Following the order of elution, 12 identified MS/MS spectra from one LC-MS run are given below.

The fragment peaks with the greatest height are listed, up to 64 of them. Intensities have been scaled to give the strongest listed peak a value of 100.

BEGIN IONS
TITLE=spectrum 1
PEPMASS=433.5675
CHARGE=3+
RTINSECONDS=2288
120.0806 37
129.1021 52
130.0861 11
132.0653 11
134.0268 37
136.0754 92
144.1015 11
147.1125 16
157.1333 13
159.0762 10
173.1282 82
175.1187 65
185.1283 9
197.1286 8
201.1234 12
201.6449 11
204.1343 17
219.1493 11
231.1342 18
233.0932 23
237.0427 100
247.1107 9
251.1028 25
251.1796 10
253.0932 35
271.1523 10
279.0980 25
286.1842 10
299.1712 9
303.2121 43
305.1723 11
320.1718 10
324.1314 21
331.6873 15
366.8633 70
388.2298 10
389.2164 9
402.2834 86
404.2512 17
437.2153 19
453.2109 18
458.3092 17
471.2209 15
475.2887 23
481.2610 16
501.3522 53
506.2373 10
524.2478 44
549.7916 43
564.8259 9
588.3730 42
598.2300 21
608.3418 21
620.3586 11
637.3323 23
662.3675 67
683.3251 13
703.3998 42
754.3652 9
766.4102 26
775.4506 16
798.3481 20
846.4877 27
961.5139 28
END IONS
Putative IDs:
1. SLHDALC[+58.0055]VVKR, 90%
Fragment ions: 157.1333 (int. AL-CO); 173.1282 (a2); 175.1187 (y1); 185.1283 (int. AL); 201.1234 (b2); 201.6449 (y3++); 251.1796 (y4++); 253.0932 (int. HD); 303.2121 (y2); 320.1718 (b3-H2O); 324.1314 (int. HDA); 331.6873 (y5++); 366.8633 (y9+++); 388.2298 (y6++); 402.2834 (y3); 437.2153 (int. LHDA); 453.2109 (b4); 481.2610 (y8++); 501.3522 (y4); 506.2373 (b5-H2O); 524.2478 (b5); 549.7916 (y9++); 637.3323 (b6); 662.3675 (y5); 775.4506 (y6); 798.3481 (b7); 846.4877 (y7); 961.5139 (y8)

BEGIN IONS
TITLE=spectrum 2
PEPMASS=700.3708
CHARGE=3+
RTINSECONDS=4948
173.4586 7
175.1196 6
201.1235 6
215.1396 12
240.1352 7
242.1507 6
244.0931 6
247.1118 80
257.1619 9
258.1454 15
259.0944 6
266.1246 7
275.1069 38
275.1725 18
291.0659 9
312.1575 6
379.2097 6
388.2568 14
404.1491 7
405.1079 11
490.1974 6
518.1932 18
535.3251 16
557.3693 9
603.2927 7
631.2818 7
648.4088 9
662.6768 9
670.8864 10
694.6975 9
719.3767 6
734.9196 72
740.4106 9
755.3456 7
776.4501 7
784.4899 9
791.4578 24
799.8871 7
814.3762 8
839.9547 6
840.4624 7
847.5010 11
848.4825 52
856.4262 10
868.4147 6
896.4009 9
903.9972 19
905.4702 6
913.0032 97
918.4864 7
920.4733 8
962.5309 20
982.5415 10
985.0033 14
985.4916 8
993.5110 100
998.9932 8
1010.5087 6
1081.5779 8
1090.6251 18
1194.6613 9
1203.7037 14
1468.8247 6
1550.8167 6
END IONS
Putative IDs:
1. LC[+58.0055]ENIAGHLKDAQLFIQK, 90%
Fragment ions: 242.1507 (int. QL); 244.0931 (int. EN); 247.1118 (a2); 257.1619 (y2-H2O); 258.1454 (y2-NH3); 266.1246 (int. AGH); 275.1069 (b2); 275.1725 (y2); 291.0659 (int. C[+58.0055]E); 379.2097 (int. IAGH); 388.2568 (y3); 404.1491 (b3); 405.1079 (int. C[+58.0055]EN); 490.1974 (a4); 518.1932 (b4); 535.3251 (y4); 631.2818 (b5); 648.4088 (y5); 662.6768 (y17+++); 670.8864 (y11++); 694.6975 (p-NH3+++); 734.9196 (y13++); 791.4578 (y14++); 847.5010 (y7); 848.4825 (y15++); 856.4262 (b15++); 896.4009 (b8); 962.5309 (y8); 985.0033 (y17-NH3++); 985.4916 (y17-NH3++ isotope); 993.5110 (y17++); 1090.6251 (y9); 1203.7037 (y10); 1468.8247 (y13)

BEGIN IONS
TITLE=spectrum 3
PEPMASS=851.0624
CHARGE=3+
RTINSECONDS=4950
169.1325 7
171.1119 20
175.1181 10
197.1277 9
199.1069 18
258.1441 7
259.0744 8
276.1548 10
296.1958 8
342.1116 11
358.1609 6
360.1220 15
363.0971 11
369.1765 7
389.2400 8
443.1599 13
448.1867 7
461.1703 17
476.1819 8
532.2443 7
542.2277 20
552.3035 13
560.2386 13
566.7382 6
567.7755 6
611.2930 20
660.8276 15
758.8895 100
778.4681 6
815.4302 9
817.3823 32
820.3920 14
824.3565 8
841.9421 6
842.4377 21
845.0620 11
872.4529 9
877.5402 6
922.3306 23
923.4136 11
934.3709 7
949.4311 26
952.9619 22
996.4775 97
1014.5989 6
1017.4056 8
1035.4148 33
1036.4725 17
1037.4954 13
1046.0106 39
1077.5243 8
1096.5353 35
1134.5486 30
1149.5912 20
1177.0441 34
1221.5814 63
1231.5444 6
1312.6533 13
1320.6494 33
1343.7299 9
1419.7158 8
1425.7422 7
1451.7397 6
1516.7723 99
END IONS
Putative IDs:
1. TPC[+58.0055]TVSC[+58.0055]NIPVVSGKEC[+58.0055]EEIIR, 90%
Fragment ions: 169.1325 (int. PV-CO); 171.1119 (a2); 175.1181 (y1); 197.1277 (int. PV); 199.1069 (b2); 258.1441 (int. KE); 259.0744 (int. PC[+58.0055]); 296.1958 (int. PVV); 342.1116 (b3-H2O); 360.1220 (b3); 363.0971 (int. SC[+58.0055]N); 443.1599 (b4-H2O); 461.1703 (b4); 476.1819 (int. SC[+58.0055]NI); 532.2443 (a5); 542.2277 (b5-H2O); 560.2386 (b5); 567.7755 (y9++); 611.2930 (y10++); 660.8276 (y11++); 758.8895 (y13++); 815.4302 (y14++); 817.3823 (y21+++); 820.3920 (y6); 845.0620 (p-H2O+++); 872.4529 (y15++); 922.3306 (b8); 949.4311 (y7); 952.9619 (y16++); 996.4775 (y17++); 1017.4056 (b9-H2O); 1035.4148 (b9); 1037.4954 (y18-NH3++); 1046.0106 (y18++); 1077.5243 (y8); 1096.5353 (y19++); 1134.5486 (y9); 1177.0441 (y20++); 1221.5814 (y10); 1231.5444 (b11); 1320.6494 (y11); 1419.7158 (y12); 1516.7723 (y13)

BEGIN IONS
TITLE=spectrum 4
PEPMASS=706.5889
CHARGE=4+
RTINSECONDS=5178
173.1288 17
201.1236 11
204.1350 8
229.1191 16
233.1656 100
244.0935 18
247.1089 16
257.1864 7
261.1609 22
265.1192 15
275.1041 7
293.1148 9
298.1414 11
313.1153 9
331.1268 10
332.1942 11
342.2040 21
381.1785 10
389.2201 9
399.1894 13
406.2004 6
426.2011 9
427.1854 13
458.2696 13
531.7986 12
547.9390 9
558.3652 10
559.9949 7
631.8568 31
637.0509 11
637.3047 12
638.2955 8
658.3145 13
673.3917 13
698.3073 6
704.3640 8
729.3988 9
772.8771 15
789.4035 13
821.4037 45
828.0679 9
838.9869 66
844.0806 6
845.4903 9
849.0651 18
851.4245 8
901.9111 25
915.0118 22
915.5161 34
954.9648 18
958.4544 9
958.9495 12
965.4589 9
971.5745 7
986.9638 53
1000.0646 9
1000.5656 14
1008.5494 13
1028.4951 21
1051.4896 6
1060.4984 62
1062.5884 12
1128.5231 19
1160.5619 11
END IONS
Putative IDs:
1. FIQDSIFGLC[+58.0055]PHM[+15.9949]TEDNKDLIQGK, 90%
Fragment ions: 173.1288 (int. SI-CO); 201.1236 (int. SI); 204.1350 (y2); 229.1191 (int. DL); 233.1656 (a2); 244.0935 (int. QD); 247.1089 (int. LC[+58.0055]-CO); 261.1609 (b2); 275.1041 (int. LC[+58.0055]); 313.1153 (int. QDS-H2O); 331.1268 (int. QDS); 332.1942 (y3); 342.2040 (int. DLI); 389.2201 (b3); 458.2696 (y8++); 547.9390 (y14+++); 558.3652 (y5); 658.3145 (y17+++); 673.3917 (y6); 704.3640 (b6); 772.8771 (y13++); 789.4035 (y14-CH4SO++); 821.4037 (y14++); 901.9111 (y15++); 954.9648 (y17-CH4SO++); 958.4544 (y16++); 958.9495 (y16++ isotope); 986.9638 (y17++); 1028.4951 (y18-CH4SO++); 1051.4896 (y18-H2O++); 1060.4984 (y18++); 1160.5619 (y20++)

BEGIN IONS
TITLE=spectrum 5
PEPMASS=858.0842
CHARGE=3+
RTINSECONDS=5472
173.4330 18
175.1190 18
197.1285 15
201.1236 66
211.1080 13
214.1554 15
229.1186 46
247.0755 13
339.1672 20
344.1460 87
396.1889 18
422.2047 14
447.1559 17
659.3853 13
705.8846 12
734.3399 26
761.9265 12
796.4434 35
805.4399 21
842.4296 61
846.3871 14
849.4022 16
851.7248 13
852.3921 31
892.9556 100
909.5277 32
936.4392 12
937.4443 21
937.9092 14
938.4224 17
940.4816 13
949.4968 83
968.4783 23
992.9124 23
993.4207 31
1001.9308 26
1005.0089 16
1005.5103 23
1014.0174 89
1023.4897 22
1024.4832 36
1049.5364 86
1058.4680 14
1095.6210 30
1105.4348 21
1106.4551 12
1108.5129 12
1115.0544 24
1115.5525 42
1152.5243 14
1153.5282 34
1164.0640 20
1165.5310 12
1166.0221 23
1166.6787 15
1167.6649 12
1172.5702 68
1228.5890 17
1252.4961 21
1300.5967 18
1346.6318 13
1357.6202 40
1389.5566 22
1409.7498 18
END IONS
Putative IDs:
1. VEDMAELTC[+58.0055]LNEASVLHNLKER, 90%
Fragment ions: 175.1190 (y1); 201.1236 (a2); 211.1080 (b2-H2O); 229.1186 (b2); 247.0755 (int. DM); 344.1460 (b3); 447.1559 (int. EDMA); 659.3853 (y5); 761.9265 (y13++); 796.4434 (y6); 842.4296 (y14++); 892.9556 (y15++); 909.5277 (y7); 940.4816 (y16-H2O++); 949.4968 (y16++); 1005.0089 (y17-H2O++); 1005.5103 (y17-NH3++); 1014.0174 (y17++); 1049.5364 (y18++); 1095.6210 (y9); 1115.0544 (y19++); 1115.5525 (y19++ isotope); 1164.0640 (y20-NH3++); 1172.5702 (y20++); 1228.5890 (y21-NH3++); 1389.5566 (b12-NH3); 1409.7498 (y12)

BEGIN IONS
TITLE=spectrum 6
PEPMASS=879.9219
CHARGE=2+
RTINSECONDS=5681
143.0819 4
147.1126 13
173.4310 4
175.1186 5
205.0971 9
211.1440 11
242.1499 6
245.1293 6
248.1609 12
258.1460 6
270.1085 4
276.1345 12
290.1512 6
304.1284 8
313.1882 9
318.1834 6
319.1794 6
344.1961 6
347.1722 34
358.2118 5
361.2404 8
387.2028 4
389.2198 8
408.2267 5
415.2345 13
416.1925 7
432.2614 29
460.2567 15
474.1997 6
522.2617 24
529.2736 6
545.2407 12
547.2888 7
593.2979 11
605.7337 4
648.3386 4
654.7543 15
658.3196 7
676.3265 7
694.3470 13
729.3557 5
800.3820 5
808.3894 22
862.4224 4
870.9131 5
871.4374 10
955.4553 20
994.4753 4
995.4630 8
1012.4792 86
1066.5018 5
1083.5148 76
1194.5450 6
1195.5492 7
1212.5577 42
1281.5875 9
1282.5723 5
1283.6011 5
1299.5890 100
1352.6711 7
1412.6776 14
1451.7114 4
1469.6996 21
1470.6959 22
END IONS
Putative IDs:
1. AAFGLSEAGFNTAC[+58.0055]LTK, 90%
Fragment ions: 143.0819 (b2); 147.1126 (y1); 205.0971 (int. FG); 248.1609 (y2); 258.1460 (int. GLS); 276.1345 (int. AFG); 290.1512 (b3); 318.1834 (int. FGL); 319.1794 (a4); 347.1722 (b4); 389.2198 (int. AFGL); 432.2614 (a5); 460.2567 (b5); 522.2617 (y4); 529.2736 (b6-H2O); 547.2888 (b6); 593.2979 (y5); 648.3386 (a7); 658.3196 (b7-H2O); 676.3265 (b7); 694.3470 (y6); 729.3557 (b8-H2O); 808.3894 (y7); 870.9131 (p-H2O++); 955.4553 (y8); 994.4753 (y9-H2O); 1012.4792 (y9); 1083.5148 (y10); 1194.5450 (y11-H2O); 1195.5492 (y11-H2O isotope); 1212.5577 (y11); 1281.5875 (y12-H2O); 1282.5723 (y12-NH3); 1299.5890 (y12); 1412.6776 (y13); 1469.6996 (y14); 1470.6959 (y14 isotope)

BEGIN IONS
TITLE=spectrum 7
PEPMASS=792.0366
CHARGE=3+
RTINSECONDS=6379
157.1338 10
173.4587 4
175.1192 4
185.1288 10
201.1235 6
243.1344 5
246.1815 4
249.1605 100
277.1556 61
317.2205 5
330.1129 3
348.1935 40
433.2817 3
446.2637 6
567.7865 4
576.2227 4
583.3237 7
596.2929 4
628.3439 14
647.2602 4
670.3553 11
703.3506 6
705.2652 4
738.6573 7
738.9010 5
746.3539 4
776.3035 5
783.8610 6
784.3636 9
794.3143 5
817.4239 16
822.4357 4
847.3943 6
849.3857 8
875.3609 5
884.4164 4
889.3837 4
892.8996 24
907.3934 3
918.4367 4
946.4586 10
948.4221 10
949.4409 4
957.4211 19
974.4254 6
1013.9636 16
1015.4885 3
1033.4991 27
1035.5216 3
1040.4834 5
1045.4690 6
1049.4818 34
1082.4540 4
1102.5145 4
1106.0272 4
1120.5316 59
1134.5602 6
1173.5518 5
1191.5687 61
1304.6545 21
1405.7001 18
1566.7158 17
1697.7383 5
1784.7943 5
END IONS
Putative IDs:
1. YLALESMC[+58.0055]TLASSEFSHEAVK, 90%
Fragment ions: 157.1338 (int. LA-CO); 185.1288 (int. LA); 243.1344 (int. LE); 246.1815 (y2); 249.1605 (a2); 277.1556 (b2); 317.2205 (y3); 348.1935 (b3); 446.2637 (y4); 583.3237 (y5); 596.2929 (y11++); 670.3553 (y6); 703.3506 (y13++); 783.8610 (y14++); 784.3636 (y14++ isotope); 817.4239 (y7); 849.3857 (y15++); 892.8996 (y16++); 946.4586 (y8); 948.4221 (y17-H2O++); 957.4211 (y17++); 1013.9636 (y18++); 1015.4885 (y9-H2O); 1033.4991 (y9); 1040.4834 (y19-H2O++); 1049.4818 (y19++); 1102.5145 (y10-H2O); 1106.0272 (y20++); 1120.5316 (y10); 1173.5518 (y11-H2O); 1191.5687 (y11); 1304.6545 (y12); 1405.7001 (y13); 1566.7158 (y14); 1784.7943 (y16)

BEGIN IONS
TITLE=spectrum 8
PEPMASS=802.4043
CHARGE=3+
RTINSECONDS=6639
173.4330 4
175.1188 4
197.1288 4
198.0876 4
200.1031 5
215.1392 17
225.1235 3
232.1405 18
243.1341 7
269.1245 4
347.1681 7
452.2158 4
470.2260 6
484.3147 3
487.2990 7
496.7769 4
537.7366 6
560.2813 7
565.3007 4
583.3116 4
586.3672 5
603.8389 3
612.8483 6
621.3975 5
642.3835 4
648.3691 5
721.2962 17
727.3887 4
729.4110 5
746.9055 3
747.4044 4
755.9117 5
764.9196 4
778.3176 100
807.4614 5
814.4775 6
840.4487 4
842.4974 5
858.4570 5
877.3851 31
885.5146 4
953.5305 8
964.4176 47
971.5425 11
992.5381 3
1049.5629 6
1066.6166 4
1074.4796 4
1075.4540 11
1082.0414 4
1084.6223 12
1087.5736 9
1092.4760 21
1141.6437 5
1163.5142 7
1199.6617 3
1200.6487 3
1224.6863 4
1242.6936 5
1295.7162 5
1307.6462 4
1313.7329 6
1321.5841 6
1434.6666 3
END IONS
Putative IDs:
1. ELSGTIKEILGTAQSVGC[+58.0055]NVDGR, 90%
Fragment ions: 175.1188 (y1); 200.1031 (int. AQ); 215.1392 (a2); 225.1235 (b2-H2O); 232.1405 (y2); 243.1341 (b2); 347.1681 (y3); 470.2260 (b5-H2O); 484.3147 (int. IKEI); 537.7366 (y10-H2O++); 560.2813 (y5); 583.3116 (b6-H2O); 612.8483 (b12-H2O++); 648.3691 (b13-H2O++); 721.2962 (y6); 729.4110 (b7); 755.9117 (b15-H2O++); 764.9196 (b15++); 778.3176 (y7); 840.4487 (b8-H2O); 858.4570 (b8); 877.3851 (y8); 953.5305 (b9-H2O); 964.4176 (y9); 971.5425 (b9); 1066.6166 (b10-H2O); 1075.4540 (y10-NH3); 1082.0414 (y21++); 1084.6223 (b10); 1092.4760 (y10); 1141.6437 (b11); 1163.5142 (y11); 1224.6863 (b12-H2O); 1242.6936 (b12); 1295.7162 (b13-H2O); 1313.7329 (b13); 1321.5841 (y13); 1434.6666 (y14)

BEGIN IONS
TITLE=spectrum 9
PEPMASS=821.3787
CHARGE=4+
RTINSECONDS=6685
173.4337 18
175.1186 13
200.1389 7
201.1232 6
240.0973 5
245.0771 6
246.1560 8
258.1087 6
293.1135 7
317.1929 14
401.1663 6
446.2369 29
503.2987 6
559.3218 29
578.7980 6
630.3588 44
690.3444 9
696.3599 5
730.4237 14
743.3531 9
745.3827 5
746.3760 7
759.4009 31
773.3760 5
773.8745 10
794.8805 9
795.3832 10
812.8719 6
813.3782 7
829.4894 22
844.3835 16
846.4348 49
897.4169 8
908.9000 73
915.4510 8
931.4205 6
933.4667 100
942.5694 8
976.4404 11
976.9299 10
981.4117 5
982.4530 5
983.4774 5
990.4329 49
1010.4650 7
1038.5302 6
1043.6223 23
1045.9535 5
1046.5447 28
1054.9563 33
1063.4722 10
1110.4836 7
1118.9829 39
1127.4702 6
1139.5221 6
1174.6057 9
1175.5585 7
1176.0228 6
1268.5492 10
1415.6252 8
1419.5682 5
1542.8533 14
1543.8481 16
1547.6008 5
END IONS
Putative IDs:
1. AKVDEFPLC[+58.0055]GHMVSDEYEQLSSEALEAAR, 90%
Fragment ions: 175.1186 (y1); 200.1389 (b2); 201.1232 (int. LS); 240.0973 (int. EQ-H2O); 245.0771 (int. DE); 246.1560 (y2); 258.1087 (int. EQ); 293.1135 (int. EY); 317.1929 (y3); 446.2369 (y4); 559.3218 (y5); 578.7980 (y11-H2O++); 630.3588 (y6); 690.3444 (b6); 743.3531 (b13++); 759.4009 (y7); 844.3835 (b15++); 846.4348 (y8); 908.9000 (b16++); 915.4510 (y9-H2O); 933.4667 (y9); 981.4117 (b17-H2O++); 990.4329 (b17++); 1045.9535 (b18-H2O++); 1046.5447 (y10); 1054.9563 (b18++); 1110.4836 (b19-NH3++); 1118.9829 (b19++); 1174.6057 (y11)

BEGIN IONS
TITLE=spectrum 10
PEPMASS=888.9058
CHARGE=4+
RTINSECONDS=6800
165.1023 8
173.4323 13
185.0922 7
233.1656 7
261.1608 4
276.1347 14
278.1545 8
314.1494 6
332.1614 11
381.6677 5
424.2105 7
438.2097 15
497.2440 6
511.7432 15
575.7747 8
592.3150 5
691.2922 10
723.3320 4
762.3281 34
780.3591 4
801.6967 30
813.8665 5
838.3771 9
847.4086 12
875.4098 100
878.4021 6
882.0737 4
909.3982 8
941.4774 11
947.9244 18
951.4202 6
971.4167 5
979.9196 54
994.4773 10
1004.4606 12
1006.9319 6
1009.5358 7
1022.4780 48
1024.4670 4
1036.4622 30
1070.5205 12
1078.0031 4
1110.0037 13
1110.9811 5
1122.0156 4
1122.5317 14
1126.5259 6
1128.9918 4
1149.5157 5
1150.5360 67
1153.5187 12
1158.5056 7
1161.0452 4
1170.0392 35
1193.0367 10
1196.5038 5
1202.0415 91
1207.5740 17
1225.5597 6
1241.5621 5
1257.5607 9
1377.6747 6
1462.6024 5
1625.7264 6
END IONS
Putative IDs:
1. FRC[+58.0055]PEALFQPSFLGM[+15.9949]ESC[+58.0055]GIHETTFNSIMK, 90%
Fragment ions: 185.0922 (int. PS); 233.1656 (int. LF-CO); 261.1608 (int. LF); 276.1347 (int. FQ); 278.1545 (y2); 314.1494 (int. PSF-H2O); 332.1614 (int. PSF); 381.6677 (b6++); 438.2097 (b7++); 511.7432 (b8++); 575.7747 (b9++); 592.3150 (y5); 691.2922 (b5); 762.3281 (b6); 801.6967 (y21+++); 847.4086 (a7); 875.4098 (b7); 941.4774 (y8); 947.9244 (y17-CH4SO++); 951.4202 (y16++); 971.4167 (y17-NH3++); 979.9196 (y17++); 994.4773 (a8); 1004.4606 (b8-H2O); 1022.4780 (b8); 1036.4622 (y18++); 1070.5205 (y9); 1078.0031 (y19-CH4SO++); 1110.0037 (y19++); 1122.5317 (a9); 1150.5360 (b9); 1153.5187 (y20++); 1170.0392 (y21-CH4SO++); 1193.0367 (y21-H2O++); 1202.0415 (y21++); 1207.5740 (y10); 1257.5607 (y22-NH3++); 1377.6747 (y12); 1625.7264 (y14)

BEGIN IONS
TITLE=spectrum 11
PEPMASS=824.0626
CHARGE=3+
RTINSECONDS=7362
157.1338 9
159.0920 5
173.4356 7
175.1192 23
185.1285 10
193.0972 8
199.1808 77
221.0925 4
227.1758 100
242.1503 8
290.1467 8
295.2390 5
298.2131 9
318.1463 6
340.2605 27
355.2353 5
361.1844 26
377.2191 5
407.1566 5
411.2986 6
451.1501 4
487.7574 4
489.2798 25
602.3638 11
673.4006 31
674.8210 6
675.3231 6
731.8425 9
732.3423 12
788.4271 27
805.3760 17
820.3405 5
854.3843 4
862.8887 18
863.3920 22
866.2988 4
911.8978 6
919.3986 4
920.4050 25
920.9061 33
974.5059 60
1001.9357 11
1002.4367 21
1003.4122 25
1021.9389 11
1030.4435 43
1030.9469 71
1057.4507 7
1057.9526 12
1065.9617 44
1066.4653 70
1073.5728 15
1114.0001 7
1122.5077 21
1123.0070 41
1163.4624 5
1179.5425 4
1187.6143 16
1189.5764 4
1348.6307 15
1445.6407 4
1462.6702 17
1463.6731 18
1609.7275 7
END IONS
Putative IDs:
1. LLLAGYDDFNC[+58.0055]NVWDALKADR, 90%
Fragment ions: 157.1338 (int. LA-CO); 159.0920 (imm. W); 175.1192 (y1); 185.1285 (int. LA); 193.0972 (int. GY-CO); 199.1808 (a2); 221.0925 (int. GY); 227.1758 (b2); 242.1503 (int. LAG); 290.1467 (y2); 298.2131 (int. LLA); 340.2605 (b3); 355.2353 (int. LLAG); 361.1844 (y3); 407.1566 (int. AGYD); 411.2986 (b4); 451.1501 (int. GYDD); 487.7574 (y8++); 489.2798 (y4); 602.3638 (y5); 673.4006 (y6); 674.8210 (y11++); 675.3231 (y11++ isotope); 731.8425 (y12++); 732.3423 (y12++ isotope); 788.4271 (y7); 805.3760 (y13++); 854.3843 (y14-NH3++); 862.8887 (y14++); 863.3920 (y14++ isotope); 911.8978 (y15-NH3++); 920.4050 (y15++); 920.9061 (y15++ isotope); 974.5059 (y8); 1001.9357 (y16++); 1002.4367 (y16++ isotope); 1021.9389 (y17-NH3++); 1030.4435 (y17++); 1030.9469 (y17++ isotope); 1057.4507 (y18-NH3++); 1057.9526 (y18-NH3++ isotope); 1065.9617 (y18++); 1066.4653 (y18++ isotope); 1073.5728 (y9); 1114.0001 (y19-NH3++); 1187.6143 (y10); 1348.6307 (y11); 1445.6407 (y12-NH3); 1462.6702 (y12); 1463.6731 (y12 isotope)

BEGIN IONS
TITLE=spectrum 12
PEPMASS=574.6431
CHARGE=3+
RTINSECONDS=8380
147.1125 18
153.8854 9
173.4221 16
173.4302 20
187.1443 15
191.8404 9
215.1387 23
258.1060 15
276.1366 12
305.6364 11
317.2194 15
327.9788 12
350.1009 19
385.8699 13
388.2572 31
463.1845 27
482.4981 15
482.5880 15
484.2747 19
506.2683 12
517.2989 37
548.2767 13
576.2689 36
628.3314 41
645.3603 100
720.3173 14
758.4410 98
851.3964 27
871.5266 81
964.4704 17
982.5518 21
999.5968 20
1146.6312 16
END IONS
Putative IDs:
1. ITSC[+58.0055]IFQLLQEAGIK, 90%
Fragment ions: 147.1125 (y1); 187.1443 (a2); 215.1387 (b2); 258.1060 (int. QE); 276.1366 (int. FQ); 317.2194 (y3); 350.1009 (int. TSC[+58.0055]); 388.2572 (y4); 463.1845 (b4); 484.2747 (int. LLQE); 517.2989 (y5); 548.2767 (a5); 576.2689 (b5); 628.3314 (y6-NH3); 645.3603 (y6); 758.4410 (y7); 851.3964 (b7); 871.5266 (y8); 964.4704 (b8); 982.5518 (y9-NH3); 999.5968 (y9)

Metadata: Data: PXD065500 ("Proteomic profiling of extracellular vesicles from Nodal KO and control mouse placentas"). Sample origin: Mus musculus. For digestion, trypsin was used. The spectra were recorded on Orbitrap Fusion.